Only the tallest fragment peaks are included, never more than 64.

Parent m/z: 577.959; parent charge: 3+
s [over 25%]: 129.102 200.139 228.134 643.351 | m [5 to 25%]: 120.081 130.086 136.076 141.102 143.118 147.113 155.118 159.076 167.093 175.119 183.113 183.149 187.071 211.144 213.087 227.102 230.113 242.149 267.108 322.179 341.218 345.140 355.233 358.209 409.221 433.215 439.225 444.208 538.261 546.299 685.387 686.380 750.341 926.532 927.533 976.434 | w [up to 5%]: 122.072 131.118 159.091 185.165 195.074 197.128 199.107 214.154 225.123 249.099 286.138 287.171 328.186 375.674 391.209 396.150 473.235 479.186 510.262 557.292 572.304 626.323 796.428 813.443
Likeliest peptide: ITH[+57.0215]EPDPEIPLGSNR
Conf.: 0.55
Alternatives: [+57.0215]-ITHEPDPEIPLGSNR (confidence 0.15)
Observed mass: 1730.855 Da
Fragment assignments (best match):
- y1, 175.12
- b2-H2O, 197.13
- y6++, 322.18
- b6++, 375.67
- b3-H2O, 391.21
- b3, 409.22
- y4, 433.22
- b4, 538.26
- y5, 546.30
- y6-NH3, 626.32
- y6, 643.35
- b6, 750.34
- b8, 976.43

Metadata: The sample under study is from Escherichia coli. Enzyme used for proteolysis: trypsin. Spectra were acquired by HCD fragmentation; the instrument was Q Exactive.